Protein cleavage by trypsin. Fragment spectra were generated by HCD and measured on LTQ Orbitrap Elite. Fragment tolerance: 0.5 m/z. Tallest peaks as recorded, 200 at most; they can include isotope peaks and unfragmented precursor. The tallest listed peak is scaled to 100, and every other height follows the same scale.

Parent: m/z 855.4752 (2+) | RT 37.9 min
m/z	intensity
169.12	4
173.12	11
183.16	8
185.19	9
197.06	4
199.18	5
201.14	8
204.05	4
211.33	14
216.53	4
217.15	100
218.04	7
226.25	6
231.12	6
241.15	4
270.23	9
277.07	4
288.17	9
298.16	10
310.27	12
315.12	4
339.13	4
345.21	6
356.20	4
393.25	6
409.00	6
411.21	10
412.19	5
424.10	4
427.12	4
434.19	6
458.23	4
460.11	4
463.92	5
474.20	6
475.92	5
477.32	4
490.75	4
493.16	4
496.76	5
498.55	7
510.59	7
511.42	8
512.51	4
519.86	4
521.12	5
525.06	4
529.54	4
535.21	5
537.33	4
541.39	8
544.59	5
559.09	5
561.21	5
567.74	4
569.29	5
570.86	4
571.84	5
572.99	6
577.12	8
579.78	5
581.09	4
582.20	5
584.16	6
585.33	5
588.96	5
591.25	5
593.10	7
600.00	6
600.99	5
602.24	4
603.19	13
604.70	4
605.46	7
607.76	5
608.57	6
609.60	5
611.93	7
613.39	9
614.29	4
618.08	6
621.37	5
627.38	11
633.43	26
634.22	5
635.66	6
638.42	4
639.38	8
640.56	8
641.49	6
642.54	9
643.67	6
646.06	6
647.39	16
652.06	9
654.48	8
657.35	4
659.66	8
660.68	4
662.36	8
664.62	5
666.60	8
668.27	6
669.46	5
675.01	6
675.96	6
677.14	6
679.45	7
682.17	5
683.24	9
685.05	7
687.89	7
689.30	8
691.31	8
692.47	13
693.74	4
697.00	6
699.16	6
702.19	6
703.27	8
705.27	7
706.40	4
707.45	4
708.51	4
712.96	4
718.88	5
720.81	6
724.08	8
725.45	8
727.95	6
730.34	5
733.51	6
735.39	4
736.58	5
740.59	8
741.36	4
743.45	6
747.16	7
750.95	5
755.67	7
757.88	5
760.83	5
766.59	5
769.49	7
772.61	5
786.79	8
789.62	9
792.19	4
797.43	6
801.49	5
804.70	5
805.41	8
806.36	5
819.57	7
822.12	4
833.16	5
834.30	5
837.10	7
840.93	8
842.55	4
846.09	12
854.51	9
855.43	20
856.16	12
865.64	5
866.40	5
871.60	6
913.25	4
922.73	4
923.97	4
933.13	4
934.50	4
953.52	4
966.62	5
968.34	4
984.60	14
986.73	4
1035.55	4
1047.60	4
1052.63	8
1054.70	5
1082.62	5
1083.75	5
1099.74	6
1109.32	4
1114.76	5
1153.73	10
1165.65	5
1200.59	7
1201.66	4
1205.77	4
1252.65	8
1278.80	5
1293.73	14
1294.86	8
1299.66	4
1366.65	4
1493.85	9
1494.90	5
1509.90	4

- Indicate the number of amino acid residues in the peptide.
  Length: 17 residues.

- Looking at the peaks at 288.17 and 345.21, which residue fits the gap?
  They sit 57.04 apart, and that matches glycine (G) (residue mass 57.02).

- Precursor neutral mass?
  It is 1708.936 Da, since (m/z − 1.00728) × 2 gives that value.

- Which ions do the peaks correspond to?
  217.15: y2, 288.17: y3, 345.21: y4, 458.23: y5, 1200.59: y12, 1299.66: y13, 1509.90: y15, 201.14: b2, 298.16: b3, 411.21: b4, 1153.73: b11, 1252.65: b12, 1493.85: b15, 183.16: b2-H2O, 393.25: b4-H2O, 707.45: b7-H2O, 173.12: a2, 270.23: a3, 1201.66: y12 M+1, 1494.90: b15 M+1

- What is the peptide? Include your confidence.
  SLPLVTNDKGQVLGAPT
Chance of being right: 0.99

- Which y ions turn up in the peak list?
  y2, y3, y4, y5, y12, y13 and y15.